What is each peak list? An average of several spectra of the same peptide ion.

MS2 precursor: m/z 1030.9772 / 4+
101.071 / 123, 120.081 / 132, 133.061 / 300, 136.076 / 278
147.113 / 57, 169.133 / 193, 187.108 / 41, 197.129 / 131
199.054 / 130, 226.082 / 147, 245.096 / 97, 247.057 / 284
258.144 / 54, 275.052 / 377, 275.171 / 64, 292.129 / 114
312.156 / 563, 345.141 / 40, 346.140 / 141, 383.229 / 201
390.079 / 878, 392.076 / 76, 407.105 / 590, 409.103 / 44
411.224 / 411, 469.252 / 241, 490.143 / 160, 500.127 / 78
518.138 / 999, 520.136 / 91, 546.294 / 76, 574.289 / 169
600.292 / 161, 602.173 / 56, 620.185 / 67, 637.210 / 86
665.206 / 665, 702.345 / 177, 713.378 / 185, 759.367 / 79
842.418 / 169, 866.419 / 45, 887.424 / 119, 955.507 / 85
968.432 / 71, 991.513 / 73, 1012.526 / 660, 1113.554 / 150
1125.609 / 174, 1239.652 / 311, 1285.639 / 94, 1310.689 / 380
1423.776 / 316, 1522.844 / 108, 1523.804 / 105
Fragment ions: 101.071 (imm(Q)), 120.081 (imm(F)), 136.076 (imm(Y)), 147.113 (y1), 169.133 (PV-CO internal), 187.108 (SV internal), 197.129 (PV internal), 247.057 (a2), 258.144 (y2-NH3), 275.052 (b2), 275.171 (y2), 292.129 (YQ internal), 312.156 (PVD internal), 345.141 (TNE internal), 390.079 (b3), 411.224 (PVDV internal), 469.252 (y4), 490.143 (a4), 500.127 (b4-H2O), 518.138 (b4), 574.289 (PVDVY internal), 600.292 (y5), 637.210 (a5), 665.206 (b5), 702.345 (PVDVYQ internal), 713.378 (y6), 842.418 (y7), 955.507 (y8), 1012.526 (y9), 1113.554 (y20 2+), 1125.609 (y10), 1239.652 (y11), 1285.639 (y24 2+), 1310.689 (y12), 1423.776 (y13), 1522.844 (y14)
Sequence: C[Pyro-carbamidomethyl]MDQFPVDVYQGGAGTSVNMNTNEVLANIGLELMGHQK (confidence 0.99)
Calculated mass: 4119.8799 Da | Backbone bonds with an ion: 19 of 37 | Protein match: Aspartate ammonia-lyase (aspA, P0AC38) | Organism: Escherichia coli | Residues the ladder does not order: C1-M2, P6-A14, G15-V18, N19-E24, G35-H36

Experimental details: The sample comes from Escherichia coli. Fragmentation technique: HCD.